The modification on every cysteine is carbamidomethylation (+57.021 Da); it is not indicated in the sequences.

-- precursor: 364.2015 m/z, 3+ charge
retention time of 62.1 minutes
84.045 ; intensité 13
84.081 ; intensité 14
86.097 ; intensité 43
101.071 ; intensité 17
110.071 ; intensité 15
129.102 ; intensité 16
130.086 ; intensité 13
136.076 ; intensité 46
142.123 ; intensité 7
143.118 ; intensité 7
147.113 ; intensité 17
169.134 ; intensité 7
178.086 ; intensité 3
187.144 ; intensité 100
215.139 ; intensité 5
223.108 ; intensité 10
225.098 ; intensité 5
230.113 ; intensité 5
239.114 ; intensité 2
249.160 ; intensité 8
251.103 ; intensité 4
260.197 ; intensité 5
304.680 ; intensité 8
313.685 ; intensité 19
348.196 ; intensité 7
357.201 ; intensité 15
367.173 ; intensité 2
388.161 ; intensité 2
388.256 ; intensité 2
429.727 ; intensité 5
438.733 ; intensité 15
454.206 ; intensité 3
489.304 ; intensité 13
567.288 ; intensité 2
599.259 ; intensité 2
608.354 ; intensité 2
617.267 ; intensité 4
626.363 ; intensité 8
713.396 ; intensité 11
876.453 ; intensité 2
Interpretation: TIYSHTQIK (0.99)
Mods: none
Calculated mass: 1089.5819 Da
Precursor error: +0.7 ppm
Share of listed intensity explained: 92%
Backbone bonds with an ion: 7 of 8
Organism: Caenorhabditis elegans
Neutral mass: 1089.583 Da
Peak labels: imm Q-NH3 (84.045); imm K-NH3 (84.081); imm L/I (86.097); imm Q (101.071); imm H (110.071); y1-H2O (129.102); y1-NH3 (130.086); imm Y (136.076); y1 (147.113); a2 (187.144); b2 (215.139); int YS-CO (223.108); int SH (225.098); int TQ (230.113); int HT (239.114); int YS (251.103); y2 (260.197); y5-H2O++ (304.680); y5++ (313.685); y6-H2O++ (348.196); y6++ (357.201); int HTQ (367.173); int YSH (388.161); y3 (388.256); y7-H2O++ (429.727); y7++ (438.733); int SHTQ (454.206); y4 (489.304); y5-H2O (608.354); y5 (626.363); y6 (713.396); y7 (876.453)

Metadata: Sample source (organism): Caenorhabditis elegans. The study asks how C. elegans encodes a learned salt concentration, and seeks neuronal targets of the kinase PKC-1. Neuron-specific proteins were biotinylated by pan-neuronal TurboID and enriched with streptavidin. Total and phosphopeptide profiles were then compared between pkc-1 loss-of-function mutants and worms expressing gain-of-function pkc-1 pan-neuronally, in triplicate. Conditions of this sample: material: whole animals, neuronal proteins labelled by TurboID; genotype: pkc-1(nj3) loss of function; pan-neuronal TurboID; time: young adult; extract: streptavidin-enriched proteins, total peptides. Cleavage enzyme: trypsin. These are HCD spectra acquired on Q Exactive HF.